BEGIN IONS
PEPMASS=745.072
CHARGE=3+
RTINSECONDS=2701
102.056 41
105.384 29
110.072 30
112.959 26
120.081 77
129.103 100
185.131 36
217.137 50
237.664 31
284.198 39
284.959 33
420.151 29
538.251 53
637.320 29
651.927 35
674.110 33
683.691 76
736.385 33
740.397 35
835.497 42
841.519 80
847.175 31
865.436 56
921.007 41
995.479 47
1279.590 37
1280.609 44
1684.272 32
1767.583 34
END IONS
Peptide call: VLTKTGQLIGEVEEVVFDEK
Chance of being right: 0.90
PTMs: none
Chemical formula: C100H165N23O34
Monoisotopic mass: 2232.1889 Da
Matched intensity: 46%
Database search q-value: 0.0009
Protein's organism: Acididesulfobacillus acetoxydans
Measured neutral mass: 2232.194 Da
Residues whose order the peaks leave open: V1-L8, G10-E13, F17-K20
What each peak is: 102.056 imm. E | 120.081 imm. F | 129.103 y1-18 | 284.198 internal LIG | 538.251 y4 | 637.320 y5 | 736.385 y6 | 740.397 b14-18^2 | 841.519 b8 | 865.436 y7 | 1279.590 y11

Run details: This sample is of Acididesulfobacillus acetoxydans origin. The sample: strain: DSM 29876; material: cells; medium: anoxic basal medium with glycerol and yeast extract; time: mid-exponential phase; treatment: nitrate as electron acceptor (20 mM nitrate). The proteins underwent trypsin digestion. Instrument used: Orbitrap Exploris 480. Fragmentation used: HCD.